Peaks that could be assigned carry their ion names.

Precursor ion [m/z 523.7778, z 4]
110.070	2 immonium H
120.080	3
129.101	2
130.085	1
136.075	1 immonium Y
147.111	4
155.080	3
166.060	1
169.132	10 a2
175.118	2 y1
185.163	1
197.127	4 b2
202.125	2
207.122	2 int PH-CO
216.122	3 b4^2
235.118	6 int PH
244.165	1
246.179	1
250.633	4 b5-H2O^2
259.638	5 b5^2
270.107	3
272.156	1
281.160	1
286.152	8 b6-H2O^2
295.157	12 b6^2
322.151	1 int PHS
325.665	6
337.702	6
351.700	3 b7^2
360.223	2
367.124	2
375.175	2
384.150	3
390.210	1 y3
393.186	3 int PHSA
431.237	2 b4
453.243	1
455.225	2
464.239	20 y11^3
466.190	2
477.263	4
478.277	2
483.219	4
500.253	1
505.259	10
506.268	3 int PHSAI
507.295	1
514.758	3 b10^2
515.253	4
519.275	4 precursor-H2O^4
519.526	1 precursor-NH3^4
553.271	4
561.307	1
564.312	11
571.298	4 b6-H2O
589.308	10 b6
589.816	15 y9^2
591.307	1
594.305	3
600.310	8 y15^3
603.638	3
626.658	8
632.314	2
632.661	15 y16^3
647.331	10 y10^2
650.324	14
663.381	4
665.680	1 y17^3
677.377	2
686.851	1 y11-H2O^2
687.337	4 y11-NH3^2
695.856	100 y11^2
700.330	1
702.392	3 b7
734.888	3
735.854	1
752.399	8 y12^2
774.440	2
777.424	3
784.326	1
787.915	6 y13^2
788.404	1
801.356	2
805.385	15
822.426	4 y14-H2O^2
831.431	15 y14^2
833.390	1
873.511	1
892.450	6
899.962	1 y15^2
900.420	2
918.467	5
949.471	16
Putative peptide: PVPHSAIPDNYREILQSR
Estimated confidence: secure
Monoisotopic mass: 2091.0861 Da | Intensity explained: 62% | Taxon: Rhodotorula toruloides | Observed mass: 2091.082 Da | Order not fixed by the main ion series: Y11-L15, Q16-S17

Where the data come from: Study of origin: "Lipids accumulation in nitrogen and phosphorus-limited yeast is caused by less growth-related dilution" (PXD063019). Species in the dataset: Yarrowia lipolytica and Rhodotorula toruloides. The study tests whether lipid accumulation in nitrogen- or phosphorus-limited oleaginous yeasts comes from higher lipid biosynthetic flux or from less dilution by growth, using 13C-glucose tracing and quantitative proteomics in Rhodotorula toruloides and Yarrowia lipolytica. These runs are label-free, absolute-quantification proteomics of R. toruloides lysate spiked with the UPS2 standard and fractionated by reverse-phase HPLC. The sample: strain: IFO0880; material: cells; method: label-free data-dependent acquisition, Orbitrap Fusion Lumos. Protease: trypsin. Fragmented by HCD.